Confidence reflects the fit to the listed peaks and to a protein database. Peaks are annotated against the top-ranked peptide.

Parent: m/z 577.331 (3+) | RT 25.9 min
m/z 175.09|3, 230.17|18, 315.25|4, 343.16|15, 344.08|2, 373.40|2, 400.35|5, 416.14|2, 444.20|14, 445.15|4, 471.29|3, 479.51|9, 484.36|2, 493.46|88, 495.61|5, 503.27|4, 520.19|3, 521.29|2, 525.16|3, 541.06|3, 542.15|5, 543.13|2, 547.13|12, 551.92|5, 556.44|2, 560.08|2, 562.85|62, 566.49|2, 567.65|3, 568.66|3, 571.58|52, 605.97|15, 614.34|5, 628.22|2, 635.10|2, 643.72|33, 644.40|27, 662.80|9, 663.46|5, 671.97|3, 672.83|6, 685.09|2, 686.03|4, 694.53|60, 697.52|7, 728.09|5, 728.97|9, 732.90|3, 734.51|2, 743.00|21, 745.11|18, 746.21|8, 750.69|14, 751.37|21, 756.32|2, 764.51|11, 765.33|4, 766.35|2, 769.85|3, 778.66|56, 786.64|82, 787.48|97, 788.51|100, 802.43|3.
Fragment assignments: y1 (175.09) | y4 (520.19) | y6 (745.11) | y7^2+ (551.92) | y9^2+ (643.72) | y10^2+ (694.53) | b1 (343.16) | b2 (444.20) | b4 (628.22) | b5^2+ (493.46) | b7^2+ (605.97) | b8^2+ (662.80) | b9^2+ (743.00) | b10^2+ (778.66) | a2 (416.14) | precursor-H2O^3+ (571.58) | b2 isotope (445.15) | y6 isotope (746.21)
Leading candidate: [TMT6plex]-LTPSK[TMT6plex]PQNC[Carbamidomethyl]AR (confidence 0.99)
Mods: a TMT 6/10/11-plex tag on the N-terminus, a TMT 6/10/11-plex tag on K5 and carbamidomethylation on C9
Formula: C68[13C]8H130N20[15N]2O21S
Theoretical neutral mass: 1728.9711 Da
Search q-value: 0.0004
Order not fixed by the main ion series: P3-S4, P6-Q7

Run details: Taxon: Mus musculus. The study asks how loss of sacsin, the protein mutated in the inherited cerebellar ataxia ARSACS, causes cellular deficits. Sacsin knockout and wild type human SH-SY5Y cells and mouse primary cortical neurons were profiled by proteome, phosphoproteome, kinome and surfaceome analyses. The single run here is a TMT-multiplexed primary neuron proteome search result that combines both genotypes. Digest: trypsin. The spectra were recorded with CID fragmentation. Low-resolution MS/MS; allow 0.5 m/z on fragment masses.